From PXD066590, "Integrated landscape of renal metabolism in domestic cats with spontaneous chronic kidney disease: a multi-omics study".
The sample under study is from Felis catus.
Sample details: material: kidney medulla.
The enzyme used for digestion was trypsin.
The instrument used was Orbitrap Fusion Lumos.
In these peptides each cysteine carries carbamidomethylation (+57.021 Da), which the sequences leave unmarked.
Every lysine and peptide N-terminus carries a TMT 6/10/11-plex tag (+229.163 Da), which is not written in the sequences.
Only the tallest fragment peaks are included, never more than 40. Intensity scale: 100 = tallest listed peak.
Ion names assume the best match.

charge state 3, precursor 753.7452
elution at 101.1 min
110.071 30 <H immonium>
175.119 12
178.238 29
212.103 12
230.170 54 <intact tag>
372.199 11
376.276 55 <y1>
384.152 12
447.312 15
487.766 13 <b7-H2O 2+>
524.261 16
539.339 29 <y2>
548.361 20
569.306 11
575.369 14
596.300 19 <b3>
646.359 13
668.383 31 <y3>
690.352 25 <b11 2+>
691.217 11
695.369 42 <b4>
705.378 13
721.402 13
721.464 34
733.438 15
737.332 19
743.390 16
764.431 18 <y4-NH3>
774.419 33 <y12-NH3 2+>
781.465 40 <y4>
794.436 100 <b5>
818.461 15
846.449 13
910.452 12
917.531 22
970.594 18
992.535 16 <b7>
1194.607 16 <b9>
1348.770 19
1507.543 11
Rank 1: HNDVVPTMAQGVIEYK [98%]
PTMs: only the fixed ones; Monoisotopic mass: 2258.2135 Da; Explained intensity: 57%; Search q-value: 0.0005; Residues the ladder does not order: H1-D3, P6-T7, M8-A9, Q10-G11